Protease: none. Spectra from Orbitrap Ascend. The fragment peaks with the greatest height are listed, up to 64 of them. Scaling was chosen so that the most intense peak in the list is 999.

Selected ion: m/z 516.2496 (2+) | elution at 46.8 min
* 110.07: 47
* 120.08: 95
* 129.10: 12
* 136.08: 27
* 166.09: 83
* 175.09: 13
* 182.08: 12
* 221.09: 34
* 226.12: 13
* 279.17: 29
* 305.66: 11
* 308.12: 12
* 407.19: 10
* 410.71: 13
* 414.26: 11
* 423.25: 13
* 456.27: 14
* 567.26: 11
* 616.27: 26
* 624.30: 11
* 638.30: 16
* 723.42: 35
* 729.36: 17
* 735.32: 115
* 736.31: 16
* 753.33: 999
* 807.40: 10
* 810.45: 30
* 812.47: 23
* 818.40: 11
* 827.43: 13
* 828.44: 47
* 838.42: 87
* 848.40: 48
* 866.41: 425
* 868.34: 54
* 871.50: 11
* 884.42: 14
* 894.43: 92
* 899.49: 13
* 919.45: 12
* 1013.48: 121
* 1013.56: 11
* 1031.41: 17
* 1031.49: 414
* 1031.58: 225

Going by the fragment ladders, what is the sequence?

A neutral mass of 1030.485 Da follows from the precursor at m/z 516.2496 with charge 2+.

y ladder, starting at 19.018 for water plus a proton, read from the C-terminus:
y1 166.09: +147.07 = F
y2 279.17: +113.08 = L/I
y? 807.40: +528.23 = a gap, left open
y? 894.43: +87.03 = S
What is left from the last y ion to MH+: 137.06 = H

b ions: N-terminus first, starting mass one proton (1.007):
b? 567.26: +566.25 = a gap, left open
b? 638.30: +71.04 = A
b? 753.33: +115.03 = D
b? 866.41: +113.08 = L/I
Gap from the last b ion to MH+ - H2O: 147.07 = F

b 567.26 plus y 807.40 differs from the neutral mass plus two protons by 342.16 = a gap that may be R + W (this step gives no order)

That gives HS{342.16}ADLF; these steps do not settle the rest. Read L as L or I.

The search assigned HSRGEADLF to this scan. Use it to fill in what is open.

342.16 Da is RGE, whose residues add up to 342.165.
Its calculated mass is 1030.483 Da, and the precursor gives 1030.485.

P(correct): 99%
Marked peaks: 110.07: imm. H; 120.08: imm. F; 166.09: y1+; 279.17: y2+; 567.26: b5+; 638.30: b6+; 735.32: b7-H2O+; 736.31: b7-NH3+; 753.33: b7+; 807.40: y7+; 838.42: a8+; 848.40: b8-H2O+; 866.41: b8+; 894.43: y8+; 1031.49: p+